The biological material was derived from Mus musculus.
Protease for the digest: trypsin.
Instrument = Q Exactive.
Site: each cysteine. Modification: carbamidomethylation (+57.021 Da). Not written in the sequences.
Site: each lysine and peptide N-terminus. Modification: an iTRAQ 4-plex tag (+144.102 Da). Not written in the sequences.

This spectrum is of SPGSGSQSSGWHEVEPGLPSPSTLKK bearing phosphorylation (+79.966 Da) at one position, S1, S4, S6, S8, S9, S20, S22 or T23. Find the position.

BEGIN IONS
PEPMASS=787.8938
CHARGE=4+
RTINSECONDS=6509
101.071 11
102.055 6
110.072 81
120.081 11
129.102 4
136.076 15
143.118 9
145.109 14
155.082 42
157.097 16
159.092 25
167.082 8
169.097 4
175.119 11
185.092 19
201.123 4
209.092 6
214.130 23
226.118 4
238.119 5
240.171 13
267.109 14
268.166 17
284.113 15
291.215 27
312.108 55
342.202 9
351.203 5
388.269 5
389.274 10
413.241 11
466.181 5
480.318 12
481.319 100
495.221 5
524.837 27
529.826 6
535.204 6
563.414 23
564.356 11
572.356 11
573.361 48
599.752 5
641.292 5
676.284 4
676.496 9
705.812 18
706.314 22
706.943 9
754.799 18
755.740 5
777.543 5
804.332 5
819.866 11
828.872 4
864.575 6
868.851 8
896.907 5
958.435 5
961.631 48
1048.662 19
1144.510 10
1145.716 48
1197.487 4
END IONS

When tested against b1 at 312.108 and b3 at 466.181, the placement at S1 holds and the placement at S4 does not. The evidence from b1 at 312.108 and b3 at 466.181 fits S1 and not S6. b1 at 312.108 and b3 at 466.181 will fit S1 but will not fit S8. It is on S1, making the peptide S[Phospho]PGSGSQSSGWHEVEPGLPSPSTLKK.

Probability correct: 99%
Assigned peaks: 291.22 y1 | 563.41 y2 | 676.50 y3 | 777.54 y4 | 389.27 y4^2+ | 864.58 y5 | 961.63 y6 | 481.32 y6^2+ | 1048.66 y7 | 524.84 y7^2+ | 1145.72 y8 | 573.36 y8^2+ | 706.94 y11^2+ | 312.11 b1 | 466.18 b3 | 754.80 b13^2+ | 804.33 b14^2+ | 868.85 b15^2+ | 564.36 y8-18^2+ | 535.20 b4-18 | 958.44 b10-98 | 1144.51 b11-98 | 641.29 b12-98^2+ | 705.81 b13-98^2+ | 819.87 b15-98^2+ | 896.91 b17-98^2+ | 284.11 a1 | 155.08 int(PG) | 157.10 int(PS-28) | 167.08 int(PS-18) | 185.09 int(PS) | 267.11 int(HE) | 268.17 int(PGL) | 495.22 int(HEVE) | 101.07 Q immonium | 102.06 E immonium | 110.07 H immonium | 159.09 W immonium | 145.11 whole tag | 706.31 b13-98^2+ isotope